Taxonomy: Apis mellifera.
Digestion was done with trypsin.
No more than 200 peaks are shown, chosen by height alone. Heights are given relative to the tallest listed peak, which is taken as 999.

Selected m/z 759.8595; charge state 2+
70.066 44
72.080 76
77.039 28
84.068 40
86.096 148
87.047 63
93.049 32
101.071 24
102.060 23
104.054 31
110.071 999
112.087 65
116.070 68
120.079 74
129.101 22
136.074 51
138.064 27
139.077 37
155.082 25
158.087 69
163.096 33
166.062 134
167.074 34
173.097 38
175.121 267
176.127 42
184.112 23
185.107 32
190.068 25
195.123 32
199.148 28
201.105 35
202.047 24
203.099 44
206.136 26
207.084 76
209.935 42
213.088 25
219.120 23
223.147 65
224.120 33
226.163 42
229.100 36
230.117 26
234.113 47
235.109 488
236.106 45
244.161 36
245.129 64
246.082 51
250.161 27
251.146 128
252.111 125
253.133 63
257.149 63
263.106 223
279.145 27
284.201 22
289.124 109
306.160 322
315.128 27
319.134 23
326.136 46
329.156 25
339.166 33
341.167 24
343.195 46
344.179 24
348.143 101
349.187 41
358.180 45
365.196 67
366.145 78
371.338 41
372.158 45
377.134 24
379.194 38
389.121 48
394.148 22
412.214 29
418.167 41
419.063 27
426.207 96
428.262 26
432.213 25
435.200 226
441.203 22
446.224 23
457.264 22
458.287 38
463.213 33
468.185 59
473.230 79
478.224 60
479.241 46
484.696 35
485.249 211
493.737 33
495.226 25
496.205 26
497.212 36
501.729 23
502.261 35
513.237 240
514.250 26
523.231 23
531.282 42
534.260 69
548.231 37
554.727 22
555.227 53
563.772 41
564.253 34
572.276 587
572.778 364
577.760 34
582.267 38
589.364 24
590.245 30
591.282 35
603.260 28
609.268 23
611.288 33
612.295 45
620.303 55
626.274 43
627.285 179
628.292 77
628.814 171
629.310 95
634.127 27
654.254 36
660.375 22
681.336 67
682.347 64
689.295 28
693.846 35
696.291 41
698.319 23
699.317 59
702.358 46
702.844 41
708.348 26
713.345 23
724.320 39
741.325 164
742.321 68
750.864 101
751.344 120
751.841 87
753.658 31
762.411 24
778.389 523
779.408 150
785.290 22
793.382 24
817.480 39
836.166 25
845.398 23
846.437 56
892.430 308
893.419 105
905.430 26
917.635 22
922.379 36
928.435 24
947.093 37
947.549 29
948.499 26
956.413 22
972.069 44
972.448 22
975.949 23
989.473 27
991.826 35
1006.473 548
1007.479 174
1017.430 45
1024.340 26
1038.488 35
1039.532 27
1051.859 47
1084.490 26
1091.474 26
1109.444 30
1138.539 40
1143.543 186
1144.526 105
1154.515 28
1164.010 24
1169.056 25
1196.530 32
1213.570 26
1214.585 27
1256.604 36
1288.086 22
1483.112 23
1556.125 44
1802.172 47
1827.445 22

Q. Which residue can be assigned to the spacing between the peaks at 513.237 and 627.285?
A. Taking the difference yields 114.048, in agreement with asparagine (N), residue mass 114.043.

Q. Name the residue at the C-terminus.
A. The residue is arginine (R).

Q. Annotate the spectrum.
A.
imm H: 110.07
y9^2: 572.28
y8: 1006.47
y6: 778.39
a2: 235.11
y9^2 13C: 572.78
y2: 306.16
y7: 892.43
y1: 175.12
b4: 513.24
y3: 435.20
b2: 263.11
a4: 485.25
y9: 1143.54
b5: 627.29
y8 13C: 1007.48
y10^2: 628.81
b6: 741.33
imm L/I: 86.10
internal-LH: 251.15
internal-HN: 252.11
precursor-17^2: 751.34
y2-17: 289.12
y7 13C: 893.42
precursor-18^2: 750.86
y10^2 13C: 629.31
precursor-17^2 13C: 751.84
internal-HNN: 366.15
b5 13C: 628.29
imm V: 72.08
imm F: 120.08
y1-17: 158.09
y4: 534.26
b6 13C: 742.32
internal-LHN: 365.20
y5: 681.34
imm R-17: 112.09
internal-PF: 245.13
y10-17^2: 620.30
internal-LHNN: 479.24
y11^2: 702.36
b3-18: 358.18
imm P: 70.07
y1 13C: 176.13
y3-17: 418.17
y9-17^2: 563.77
b6-17: 724.32
y10: 1256.60
y11-17^2: 693.85
b10-17: 1196.53
imm M: 104.05
y8-17: 989.47
b10 13C: 1214.59
b9: 1084.49
b10: 1213.57
b4-18: 495.23
b5-18: 609.27

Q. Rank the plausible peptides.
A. DFLHNNPFVEMR
Reliability: high, 99%

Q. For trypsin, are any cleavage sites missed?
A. No missed sites.

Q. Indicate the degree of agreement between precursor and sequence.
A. -2.7 ppm, based on a calculated m/z of 759.8615.